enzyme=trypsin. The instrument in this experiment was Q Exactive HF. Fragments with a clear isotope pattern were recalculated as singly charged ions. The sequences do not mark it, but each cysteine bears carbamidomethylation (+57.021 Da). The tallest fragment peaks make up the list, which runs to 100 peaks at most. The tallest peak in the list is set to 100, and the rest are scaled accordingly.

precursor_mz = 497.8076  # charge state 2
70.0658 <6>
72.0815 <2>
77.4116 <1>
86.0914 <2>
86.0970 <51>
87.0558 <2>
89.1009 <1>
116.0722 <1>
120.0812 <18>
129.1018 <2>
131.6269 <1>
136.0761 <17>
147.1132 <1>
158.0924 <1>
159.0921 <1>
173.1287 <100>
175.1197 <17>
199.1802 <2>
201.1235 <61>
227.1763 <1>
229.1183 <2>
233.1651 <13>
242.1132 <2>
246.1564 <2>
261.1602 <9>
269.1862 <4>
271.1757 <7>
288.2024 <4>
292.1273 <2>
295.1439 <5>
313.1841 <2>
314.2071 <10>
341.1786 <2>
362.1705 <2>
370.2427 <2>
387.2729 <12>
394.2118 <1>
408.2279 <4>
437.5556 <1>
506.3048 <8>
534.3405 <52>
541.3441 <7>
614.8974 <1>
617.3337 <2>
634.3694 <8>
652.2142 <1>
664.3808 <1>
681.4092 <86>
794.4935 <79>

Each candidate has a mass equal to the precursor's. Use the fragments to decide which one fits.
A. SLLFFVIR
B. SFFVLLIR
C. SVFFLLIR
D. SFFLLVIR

Answer A: SLLFFVIR.

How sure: firm
Peak labels: 72.0815 Imm-V | 86.0970 Imm-L/I | 120.0812 Imm-F | 158.0924 y1-NH3 | 173.1287 a2 | 175.1197 y1 | 199.1802 internal LL-CO | 201.1235 b2 | 227.1763 internal LL | 233.1651 internal LF-CO | 261.1602 internal LF | 271.1757 y2-NH3 | 288.2024 y2 | 295.1439 internal FF | 314.2071 b3 | 370.2427 y3-NH3 | 387.2729 y3 | 394.2118 internal FFV | 408.2279 internal LFF | 534.3405 y4 | 664.3808 y5-NH3 | 681.4092 y5 | 794.4935 y6